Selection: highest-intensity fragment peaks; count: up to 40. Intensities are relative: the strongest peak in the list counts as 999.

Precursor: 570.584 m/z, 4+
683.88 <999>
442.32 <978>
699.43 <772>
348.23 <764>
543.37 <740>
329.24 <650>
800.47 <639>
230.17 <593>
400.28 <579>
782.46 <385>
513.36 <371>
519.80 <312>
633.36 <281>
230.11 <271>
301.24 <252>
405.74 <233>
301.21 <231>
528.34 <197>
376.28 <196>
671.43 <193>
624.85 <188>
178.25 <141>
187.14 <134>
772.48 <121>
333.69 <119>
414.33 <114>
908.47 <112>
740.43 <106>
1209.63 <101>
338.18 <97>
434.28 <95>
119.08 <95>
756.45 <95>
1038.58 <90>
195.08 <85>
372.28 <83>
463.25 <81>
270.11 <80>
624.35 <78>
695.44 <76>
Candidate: (+229.16)-AVLGETITQVIDDYRK(+229.16) [very high]
Modifications: a TMT 6/10/11-plex tag on the N-terminus and a TMT 6/10/11-plex tag on K16 | Formula: C96[13C]8H173N23[15N]2O31 | Theoretical neutral mass: 2278.2938 Da | Explained intensity: 66% | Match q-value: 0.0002 | Source protein: L-seryl-tRNA(Sec) selenium transferase (selA, B8FUK2) | Protein positions: 36-51
Peak labels:
| m/z | ion |
|---|---|
| 230.11 | int. TQ |
| 230.17 | whole tag |
| 301.21 | b1 |
| 348.23 | y3++ |
| 372.28 | a2 |
| 376.28 | y1 |
| 400.28 | b2 |
| 405.74 | y4++ |
| 463.25 | y5++ |
| 513.36 | b3 |
| 519.80 | y6++ |
| 624.35 | y8-H2O++ |
| 624.85 | y8-NH3++ |
| 633.36 | y8++ |
| 671.43 | a5 |
| 683.88 | y9++ |
| 695.44 | y3 |
| 699.43 | b5 |
| 740.43 | y10++ |
| 772.48 | a6 |
| 782.46 | b6-H2O |
| 800.47 | b6 |
| 908.47 | y5-NH3 |
| 1038.58 | y6 |

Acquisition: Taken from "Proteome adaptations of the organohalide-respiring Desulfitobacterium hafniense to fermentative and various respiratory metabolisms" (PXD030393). The sample is from Desulfitobacterium hafniense DCB-2. Sample conditions: strain: DCB-2; material: cells; extract: OFF-Gel peptide fraction; fraction: 02. Digestion: trypsin. Tandem mass spectra were obtained on Orbitrap Fusion Lumos by means of HCD fragmentation.